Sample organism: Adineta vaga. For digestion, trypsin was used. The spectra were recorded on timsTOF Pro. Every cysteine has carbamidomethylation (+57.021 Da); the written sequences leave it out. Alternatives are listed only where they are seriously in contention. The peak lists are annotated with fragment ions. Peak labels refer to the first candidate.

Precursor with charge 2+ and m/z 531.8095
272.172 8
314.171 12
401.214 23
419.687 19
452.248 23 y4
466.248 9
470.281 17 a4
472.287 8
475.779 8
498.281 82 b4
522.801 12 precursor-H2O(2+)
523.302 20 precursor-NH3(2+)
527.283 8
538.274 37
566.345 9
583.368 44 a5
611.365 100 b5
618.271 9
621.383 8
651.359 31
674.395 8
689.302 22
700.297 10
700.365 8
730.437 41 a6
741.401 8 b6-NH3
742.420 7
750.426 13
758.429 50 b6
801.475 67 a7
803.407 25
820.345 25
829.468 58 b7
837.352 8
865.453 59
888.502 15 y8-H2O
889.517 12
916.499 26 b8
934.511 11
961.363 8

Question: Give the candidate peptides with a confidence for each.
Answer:
1. RINNIFASK (near certain, 98%)

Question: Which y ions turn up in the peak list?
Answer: y4.

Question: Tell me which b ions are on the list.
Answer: b4, b5, b6, b7 and b8.